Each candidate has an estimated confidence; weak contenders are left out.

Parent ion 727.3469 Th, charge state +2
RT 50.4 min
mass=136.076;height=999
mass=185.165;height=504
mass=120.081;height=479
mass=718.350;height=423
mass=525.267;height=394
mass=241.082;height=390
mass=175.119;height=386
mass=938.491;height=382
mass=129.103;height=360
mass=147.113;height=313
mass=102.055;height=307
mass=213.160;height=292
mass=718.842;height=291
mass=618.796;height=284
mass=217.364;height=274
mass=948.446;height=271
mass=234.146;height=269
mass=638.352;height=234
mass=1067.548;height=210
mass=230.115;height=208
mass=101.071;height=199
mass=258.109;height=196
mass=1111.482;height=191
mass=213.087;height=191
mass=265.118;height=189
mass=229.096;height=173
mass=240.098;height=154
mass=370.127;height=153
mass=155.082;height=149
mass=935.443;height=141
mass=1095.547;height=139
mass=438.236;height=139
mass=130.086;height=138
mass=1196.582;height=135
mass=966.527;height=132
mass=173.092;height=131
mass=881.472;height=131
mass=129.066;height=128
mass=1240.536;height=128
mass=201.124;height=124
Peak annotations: 147.113 is y1, 234.146 is y2, 438.236 is y4, 525.267 is y5, 638.352 is y6, 881.472 is y9, 938.491 is y10, 1067.548 is y11, 1196.582 is y12, 258.109 is b2, 129.103 is y1-18, 130.086 is y1-17, 240.098 is b2-18, 241.082 is b2-17, 370.127 is b3-17, 101.071 is a1, 230.115 is a2, 185.165 is internal VL-28, 201.124 is internal LS, 213.160 is internal VL, 102.055 is imm(E), 120.081 is imm(F)
Peptide call: QEEEGGSVLSGFSK
Confidence: confident
Monoisotopic mass: 1452.6733 Da | Intensity explained: 55% | Backbone bonds with an ion: 9 of 13 | Measured neutral mass: 1452.679 Da | Stretches of unproven order: Q1-E2, G6-V8, G11-F12

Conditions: Proteolysis: trypsin. Method used for fragmentation: HCD.